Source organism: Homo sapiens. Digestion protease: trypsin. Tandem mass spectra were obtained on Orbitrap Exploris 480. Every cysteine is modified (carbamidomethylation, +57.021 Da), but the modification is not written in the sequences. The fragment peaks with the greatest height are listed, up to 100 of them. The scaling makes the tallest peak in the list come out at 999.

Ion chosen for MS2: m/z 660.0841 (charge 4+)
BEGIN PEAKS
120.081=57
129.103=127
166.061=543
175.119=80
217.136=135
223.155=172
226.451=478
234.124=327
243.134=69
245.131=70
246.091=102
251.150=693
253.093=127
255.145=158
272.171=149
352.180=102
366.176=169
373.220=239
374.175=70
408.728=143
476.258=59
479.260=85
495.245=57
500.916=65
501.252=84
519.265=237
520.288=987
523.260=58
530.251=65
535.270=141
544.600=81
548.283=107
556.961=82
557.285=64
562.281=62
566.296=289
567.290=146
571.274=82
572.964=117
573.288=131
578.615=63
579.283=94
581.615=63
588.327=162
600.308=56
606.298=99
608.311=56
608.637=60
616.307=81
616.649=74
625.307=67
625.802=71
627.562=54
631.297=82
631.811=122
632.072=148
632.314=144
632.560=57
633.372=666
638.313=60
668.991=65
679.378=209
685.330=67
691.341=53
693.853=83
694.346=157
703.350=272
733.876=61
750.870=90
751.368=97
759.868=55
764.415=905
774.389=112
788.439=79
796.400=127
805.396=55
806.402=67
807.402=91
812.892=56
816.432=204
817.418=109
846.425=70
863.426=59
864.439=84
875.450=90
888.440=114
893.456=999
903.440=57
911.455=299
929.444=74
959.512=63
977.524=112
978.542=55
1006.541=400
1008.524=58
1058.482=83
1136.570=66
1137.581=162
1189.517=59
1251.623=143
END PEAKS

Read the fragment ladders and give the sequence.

The 4+ precursor ion, m/z 660.0841, has neutral mass 2636.307 Da.

y series, C-terminal residue first, counted from water plus a proton (19.018):
y1 175.119: +156.101 = R
y2 272.171: +97.052 = P
y3 373.220: +101.049 = T
y4 520.288: +147.068 = F
y5 633.372: +113.084 = L/I
y6 764.415: +131.043 = M
y7 893.456: +129.041 = E
y8 1006.541: +113.085 = L/I
y9 1137.581: +131.040 = M
y10 1251.623: +114.042 = N
Remaining mass between the last y ion and MH+: 1385.69 = an open gap

The b ladder begins at 1.007 (a proton) and is read from the N-terminus:
b2 251.150: +250.143 = a gap that may be H + L/I (this step gives no order)
b3 366.176: +115.026 = D
b4 479.260: +113.084 = L/I
b5 566.296: +87.036 = S
b6 679.378: +113.082 = L/I
b7 816.432: +137.054 = H

Between the cleavages of b 816.432 and y 1251.623, by the precursor mass: 570.27 = an open gap

Result: [250.143 Da]DLSLH[570.27 Da]NMLEMLFTPR, incomplete where a mass is shown. L = Leu or Ile.

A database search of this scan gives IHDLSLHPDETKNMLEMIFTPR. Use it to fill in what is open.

250.143 Da is IH, whose residues add up to 250.143.
570.27 Da is PDETK, whose residues add up to 570.265.
Whole peptide: calculated 2636.309 Da, measured 2636.307.

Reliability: 99%
Fragment matches:
* 175.119 = y_1
* 272.171 = y_2
* 373.220 = y_3
* 520.288 = y_4
* 633.372 = y_5
* 764.415 = y_6
* 893.456 = y_7
* 1006.541 = y_8
* 1137.581 = y_9
* 1251.623 = y_10
* 805.396 = y_13++
* 911.455 = y_15++
* 691.341 = y_17+++
* 1136.570 = y_19++
* 796.400 = y_20+++
* 631.811 = y_21++++
* 251.150 = b_2
* 366.176 = b_3
* 479.260 = b_4
* 566.296 = b_5
* 679.378 = b_6
* 816.432 = b_7
* 408.728 = b_7++
* 579.283 = b_10++
* 693.853 = b_12++
* 750.870 = b_13++
* 500.916 = b_13+++
* 544.600 = b_14+++
* 625.307 = b_16+++
* 668.991 = b_17+++
* 255.145 = y_2-NH3
* 875.450 = y_7-H2O
* 548.283 = b_5-H2O
* 685.330 = b_12-NH3++
* 807.402 = b_14-H2O++
* 864.439 = b_15-NH3++
* 223.155 = a_2
* 788.439 = a_7
* 217.136 = ML-CO internal
* 243.134 = LE internal
* 245.131 = ML internal
* 246.091 = NM internal
* 253.093 = HD internal
* 374.175 = MLE internal
* 571.274 = PDETK internal
* 120.081 = immonium F
* 501.252 = b_13+++ isotope
* 751.368 = b_13++ isotope